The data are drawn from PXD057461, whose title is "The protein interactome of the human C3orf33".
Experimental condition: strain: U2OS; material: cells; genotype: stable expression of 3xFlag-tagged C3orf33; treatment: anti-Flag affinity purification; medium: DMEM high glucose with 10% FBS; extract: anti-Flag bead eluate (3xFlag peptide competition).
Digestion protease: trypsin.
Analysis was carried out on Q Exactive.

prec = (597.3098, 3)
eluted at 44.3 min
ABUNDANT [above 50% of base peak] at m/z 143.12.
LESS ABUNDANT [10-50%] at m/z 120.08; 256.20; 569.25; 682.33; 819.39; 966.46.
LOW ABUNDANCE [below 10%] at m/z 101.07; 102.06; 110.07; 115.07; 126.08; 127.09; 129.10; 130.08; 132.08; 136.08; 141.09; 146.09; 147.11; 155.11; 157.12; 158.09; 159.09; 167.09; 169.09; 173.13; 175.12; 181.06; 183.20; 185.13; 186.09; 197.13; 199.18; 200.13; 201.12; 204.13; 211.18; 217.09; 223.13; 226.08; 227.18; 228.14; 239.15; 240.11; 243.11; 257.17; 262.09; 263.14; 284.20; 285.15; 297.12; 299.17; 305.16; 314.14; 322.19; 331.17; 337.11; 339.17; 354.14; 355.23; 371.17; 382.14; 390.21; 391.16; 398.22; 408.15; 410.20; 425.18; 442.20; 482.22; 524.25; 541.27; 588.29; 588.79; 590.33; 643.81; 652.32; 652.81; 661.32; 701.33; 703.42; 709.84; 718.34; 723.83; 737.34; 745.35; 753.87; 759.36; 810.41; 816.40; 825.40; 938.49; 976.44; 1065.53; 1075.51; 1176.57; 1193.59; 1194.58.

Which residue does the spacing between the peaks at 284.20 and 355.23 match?
Between the peaks lies a gap of 71.03, matching alanine (A), for which the residue mass is 71.04.

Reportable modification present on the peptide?
Yes, record carbamidomethylation on the N-terminus and carbamidomethylation on C12.

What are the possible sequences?
(+57.02)-LLANQQVFHISC(+57.02)FR
Conf.: probable

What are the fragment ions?
143.12 -> a1 | 256.20 -> a2 | 966.46 -> y7 | 819.39 -> y6 | 569.25 -> y4 | 120.08 -> imm(F) | 682.33 -> y5 | 753.87 -> y12++ | 1065.53 -> y8 | 110.07 -> imm(H) | 101.07 -> imm(Q) | 284.20 -> b2 | 175.12 -> y1 | 314.14 -> internal ANQ | 1193.59 -> y9 | 185.13 -> internal LA | 652.81 -> y10-NH3++ | 410.20 -> y6++ | 718.34 -> y11++ | 243.11 -> internal NQ | 442.20 -> internal ANQQ | 588.79 -> y9-NH3++ | 745.35 -> y12-NH3++ | 652.32 -> y10-H2O++ | 810.41 -> y13++ | 371.17 -> internal NQQ | 482.22 -> y3 | 173.13 -> internal IS-CO | 588.29 -> y9-H2O++ | 158.09 -> y1-NH3 | 661.32 -> y10++ | 322.19 -> y2 | 398.22 -> internal FHI | 305.16 -> y2-NH3 | 228.14 -> internal QV | 201.12 -> internal IS | 299.17 -> internal LAN | 355.23 -> b3 | 709.84 -> y11-NH3++

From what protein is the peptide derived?
LIM domain and actin-binding protein 1 (LIMA1, Q9UHB6), residues 403 to 416.

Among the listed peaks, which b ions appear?
b2 and b3.

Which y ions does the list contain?
y1, y2, y3, y4, y5, y6, y7, y8, y9, y10, y11, y12 and y13.

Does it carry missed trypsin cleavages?
None present.